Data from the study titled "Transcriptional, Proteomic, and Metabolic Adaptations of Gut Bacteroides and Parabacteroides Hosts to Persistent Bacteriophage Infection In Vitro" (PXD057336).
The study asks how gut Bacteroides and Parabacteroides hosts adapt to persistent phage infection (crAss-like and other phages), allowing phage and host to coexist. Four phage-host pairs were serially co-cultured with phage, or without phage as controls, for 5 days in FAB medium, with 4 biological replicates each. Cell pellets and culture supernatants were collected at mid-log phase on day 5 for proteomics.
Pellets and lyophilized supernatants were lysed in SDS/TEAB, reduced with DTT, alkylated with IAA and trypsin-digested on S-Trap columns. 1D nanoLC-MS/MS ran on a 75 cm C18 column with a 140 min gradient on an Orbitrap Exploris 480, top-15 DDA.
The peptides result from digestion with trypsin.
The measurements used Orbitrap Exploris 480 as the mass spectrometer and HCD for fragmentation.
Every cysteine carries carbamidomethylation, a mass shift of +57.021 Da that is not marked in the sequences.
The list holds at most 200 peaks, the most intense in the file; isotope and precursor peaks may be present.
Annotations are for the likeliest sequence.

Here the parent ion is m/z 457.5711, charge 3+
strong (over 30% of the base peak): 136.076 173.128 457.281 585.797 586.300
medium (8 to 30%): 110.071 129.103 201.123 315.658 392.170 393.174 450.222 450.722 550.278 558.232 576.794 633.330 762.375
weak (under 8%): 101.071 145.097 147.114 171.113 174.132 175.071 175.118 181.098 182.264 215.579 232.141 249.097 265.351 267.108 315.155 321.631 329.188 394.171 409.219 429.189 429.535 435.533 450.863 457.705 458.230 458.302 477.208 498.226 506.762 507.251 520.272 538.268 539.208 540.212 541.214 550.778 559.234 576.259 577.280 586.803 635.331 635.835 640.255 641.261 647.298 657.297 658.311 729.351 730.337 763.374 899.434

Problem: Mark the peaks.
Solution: 110.071 imm(H); 171.113 int VA; 173.128 a2; 174.132 a2 13C; 175.118 y1; 201.123 b2; 232.141 y2; 249.097 int HE-H2O; 267.108 int HE; 409.219 int ASLH; 450.222 y8(2+); 450.722 y8(2+) 13C; 506.762 y9(2+); 550.278 y10(2+); 550.778 y10(2+) 13C; 576.794 y11-H2O(2+); 577.280 y11-NH3(2+); 585.797 y11(2+); 586.300 y11(2+) 13C; 586.803 y11(2+) 13C2; 633.330 y6; 635.331 y12(2+); 635.835 y12(2+) 13C; 762.375 y7; 763.374 y7 13C; 899.434 y8

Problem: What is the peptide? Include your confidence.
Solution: TVASLHEGSKEGR, probability 0.99
Probable second peptide in the scan: YQHEVATM[Oxidation]GCR [z=3] - 392.170 y3; 429.189 b3; 539.208 y4; 558.232 b4; 640.255 y5; 657.297 b5